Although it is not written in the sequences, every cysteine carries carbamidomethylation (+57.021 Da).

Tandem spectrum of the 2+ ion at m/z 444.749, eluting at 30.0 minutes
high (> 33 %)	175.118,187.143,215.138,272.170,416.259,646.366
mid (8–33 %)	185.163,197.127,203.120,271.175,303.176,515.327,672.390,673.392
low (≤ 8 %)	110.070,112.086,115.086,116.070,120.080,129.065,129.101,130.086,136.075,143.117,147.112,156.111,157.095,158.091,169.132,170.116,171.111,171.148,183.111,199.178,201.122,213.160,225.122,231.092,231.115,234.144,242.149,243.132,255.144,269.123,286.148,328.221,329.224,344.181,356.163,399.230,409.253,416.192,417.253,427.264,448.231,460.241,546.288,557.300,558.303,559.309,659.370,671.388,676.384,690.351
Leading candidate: EIMVIQR
Assignment confidence: 0.98
Mods: none | Monoisotopic mass: 887.4899 Da | Intensity explained: 39% | Bond coverage: 5 of 6 | Observed mass: 887.483 Da | Order not shown by the fragments: E1-I2
Peak assignments: {"y1 +R": 175.118, "y2 +Q": 303.176, "y3 +I": 416.259, "y4 +V": 515.327, "y5 +M": 646.366, "b2 +EI": 243.132, "y1-NH3": 158.091, "y2-NH3": 286.148, "y3-NH3": 399.230, "b2-H2O": 225.122, "b3-H2O": 356.163, "a2": 215.138, "imm(R-NH3)": 112.086}

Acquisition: Proteolytic enzyme: trypsin. Spectra were recorded on Orbitrap Exploris 480 using HCD fragmentation.